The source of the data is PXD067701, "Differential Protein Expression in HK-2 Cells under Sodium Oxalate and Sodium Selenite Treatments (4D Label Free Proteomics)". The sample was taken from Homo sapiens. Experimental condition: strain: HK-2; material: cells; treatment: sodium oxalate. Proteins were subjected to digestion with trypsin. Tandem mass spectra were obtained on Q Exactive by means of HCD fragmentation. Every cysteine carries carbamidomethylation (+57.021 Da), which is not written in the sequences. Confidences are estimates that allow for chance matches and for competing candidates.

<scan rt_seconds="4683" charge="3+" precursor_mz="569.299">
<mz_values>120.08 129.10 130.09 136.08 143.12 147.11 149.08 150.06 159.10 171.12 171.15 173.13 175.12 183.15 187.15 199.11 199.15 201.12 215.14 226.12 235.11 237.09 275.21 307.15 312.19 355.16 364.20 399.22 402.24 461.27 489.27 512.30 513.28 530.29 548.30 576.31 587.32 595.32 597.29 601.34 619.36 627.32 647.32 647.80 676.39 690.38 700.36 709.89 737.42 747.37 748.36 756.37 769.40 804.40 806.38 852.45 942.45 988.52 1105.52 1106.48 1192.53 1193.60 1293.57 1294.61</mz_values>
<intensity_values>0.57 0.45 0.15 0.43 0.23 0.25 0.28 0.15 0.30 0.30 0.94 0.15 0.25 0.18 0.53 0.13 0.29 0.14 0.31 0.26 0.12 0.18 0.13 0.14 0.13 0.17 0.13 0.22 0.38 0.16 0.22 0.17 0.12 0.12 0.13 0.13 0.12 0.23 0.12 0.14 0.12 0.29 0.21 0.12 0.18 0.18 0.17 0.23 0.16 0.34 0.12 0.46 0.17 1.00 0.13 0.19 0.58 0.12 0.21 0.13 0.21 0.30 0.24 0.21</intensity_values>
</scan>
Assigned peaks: 175.12 y1 +R, 399.22 y3 +SH, 512.30 y4 +I, 627.32 y5 +D, 756.37 y6 +E, 942.45 y7 +W, 1105.52 y8 +Y, 1192.53 y9 +S, 1293.57 y10 +T, 647.32 y10^2, 199.15 b2 +VV, 171.15 a2, 136.08 imm. Y, 159.10 imm. W
Sequence: VVTLTSYWEDISHR
Chance of being right: 99%
Lower-ranked matches: none found
Molecular formula: C77H116N20O24 | Calculated mass: 1704.8471 Da | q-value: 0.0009 | Protein match: Myoferlin (MYOF, Q9NZM1) | Residues: 640-653 | Protein's organism: Homo sapiens | Precursor neutral mass: 1704.875 Da | Peptide ends: one end was not made by the enzyme | Residues whose order the peaks leave open: T3-L4, S12-H13